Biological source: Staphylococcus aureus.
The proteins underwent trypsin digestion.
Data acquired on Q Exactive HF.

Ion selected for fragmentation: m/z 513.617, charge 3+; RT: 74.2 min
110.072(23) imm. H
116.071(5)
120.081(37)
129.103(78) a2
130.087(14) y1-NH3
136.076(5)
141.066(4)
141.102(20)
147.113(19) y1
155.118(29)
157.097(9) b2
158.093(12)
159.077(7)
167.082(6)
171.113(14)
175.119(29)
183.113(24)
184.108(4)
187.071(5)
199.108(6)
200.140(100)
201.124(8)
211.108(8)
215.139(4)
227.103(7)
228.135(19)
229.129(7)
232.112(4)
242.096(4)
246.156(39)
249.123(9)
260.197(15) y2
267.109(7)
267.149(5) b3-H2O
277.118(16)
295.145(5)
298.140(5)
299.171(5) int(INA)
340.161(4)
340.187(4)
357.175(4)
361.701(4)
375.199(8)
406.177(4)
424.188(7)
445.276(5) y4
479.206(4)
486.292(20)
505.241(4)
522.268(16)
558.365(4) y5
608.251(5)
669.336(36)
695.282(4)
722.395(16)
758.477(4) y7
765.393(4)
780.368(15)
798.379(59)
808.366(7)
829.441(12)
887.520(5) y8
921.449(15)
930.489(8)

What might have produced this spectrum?
GVQMVHESLINALK
Chance of being right: 99%
Alternative assignments: -

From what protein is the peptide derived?
Protein GrpE (grpE, P63191), residues 136 to 149.

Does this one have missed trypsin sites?
The peptide contains none.

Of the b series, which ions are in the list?
b2.

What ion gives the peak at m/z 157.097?
The ion observed at m/z 157.097 is b2. It represents the first 2 residues (GV), charge 1+.